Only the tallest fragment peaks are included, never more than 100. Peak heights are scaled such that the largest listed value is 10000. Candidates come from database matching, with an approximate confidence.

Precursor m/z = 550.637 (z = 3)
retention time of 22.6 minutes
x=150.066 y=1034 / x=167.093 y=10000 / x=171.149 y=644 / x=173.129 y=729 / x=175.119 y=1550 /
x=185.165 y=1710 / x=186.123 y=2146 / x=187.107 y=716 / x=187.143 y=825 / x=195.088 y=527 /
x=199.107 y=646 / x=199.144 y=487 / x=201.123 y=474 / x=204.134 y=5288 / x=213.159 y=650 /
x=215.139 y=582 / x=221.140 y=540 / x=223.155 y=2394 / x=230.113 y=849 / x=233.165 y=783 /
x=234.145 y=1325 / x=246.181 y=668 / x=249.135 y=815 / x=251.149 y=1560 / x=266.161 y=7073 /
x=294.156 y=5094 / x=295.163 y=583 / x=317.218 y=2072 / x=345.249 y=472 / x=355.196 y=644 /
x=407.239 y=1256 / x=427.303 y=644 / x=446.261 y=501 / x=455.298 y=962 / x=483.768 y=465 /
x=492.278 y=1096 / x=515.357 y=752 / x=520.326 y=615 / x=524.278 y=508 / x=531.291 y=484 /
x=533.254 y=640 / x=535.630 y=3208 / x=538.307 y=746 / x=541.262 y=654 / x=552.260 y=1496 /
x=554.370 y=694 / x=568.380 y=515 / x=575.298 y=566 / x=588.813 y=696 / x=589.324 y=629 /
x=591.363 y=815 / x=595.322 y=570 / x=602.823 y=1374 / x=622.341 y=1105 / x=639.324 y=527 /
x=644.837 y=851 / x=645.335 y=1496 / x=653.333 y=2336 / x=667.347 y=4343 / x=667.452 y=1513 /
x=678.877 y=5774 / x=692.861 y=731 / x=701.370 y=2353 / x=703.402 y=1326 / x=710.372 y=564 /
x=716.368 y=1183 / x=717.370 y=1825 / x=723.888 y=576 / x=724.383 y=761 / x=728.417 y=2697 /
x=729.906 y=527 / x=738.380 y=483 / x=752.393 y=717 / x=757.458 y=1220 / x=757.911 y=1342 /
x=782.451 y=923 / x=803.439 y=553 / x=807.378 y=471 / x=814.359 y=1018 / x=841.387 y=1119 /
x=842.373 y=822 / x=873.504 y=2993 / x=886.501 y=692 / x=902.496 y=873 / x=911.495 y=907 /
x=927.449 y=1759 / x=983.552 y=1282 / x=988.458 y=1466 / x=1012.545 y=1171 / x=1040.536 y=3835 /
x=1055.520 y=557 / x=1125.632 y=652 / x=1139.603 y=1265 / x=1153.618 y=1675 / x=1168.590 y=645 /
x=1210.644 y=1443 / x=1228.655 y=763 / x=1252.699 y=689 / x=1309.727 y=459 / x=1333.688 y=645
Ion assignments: {"y2 +GK": 204.134, "y3 +L": 317.218, "y4 +E": 446.261, "y5 +E": 575.298, "y11^2+": 622.341, "y12^2+ +L": 678.877, "y13^2+ +V": 728.417, "b1 +[Carbamidomethyl]-H": 195.088, "b2 +V": 294.156, "b3 +L": 407.239, "b4 +L": 520.326, "b5 +A": 591.363, "b9^2+": 538.307, "b10^2+ +E": 602.823, "b11 +E": 1333.688, "b11^2+": 667.347, "b12^2+ +L": 723.888, "b13^2+ +G": 752.393, "y2-H2O": 186.123, "y2-NH3": 187.107, "a1": 167.093, "a2": 266.161, "b12^2+ iso1": 724.383}
Ranking:
1. [Carbamidomethyl]-HVLLAVRNDEELGK (55%)
2. H[Carbamidomethyl]VLLAVRNDEELGK (35%)
Observed mass: 1648.889 Da

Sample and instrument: Origin (species): Nicotiana benthamiana. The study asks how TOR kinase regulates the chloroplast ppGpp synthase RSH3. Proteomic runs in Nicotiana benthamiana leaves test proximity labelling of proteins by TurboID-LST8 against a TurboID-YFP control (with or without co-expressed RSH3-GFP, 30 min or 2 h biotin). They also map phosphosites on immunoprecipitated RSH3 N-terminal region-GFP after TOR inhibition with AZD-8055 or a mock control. Sample conditions: material: leaf; treatment: vehicle (DMSO). The enzyme used for digestion was trypsin. Spectra were recorded on Q Exactive using HCD fragmentation.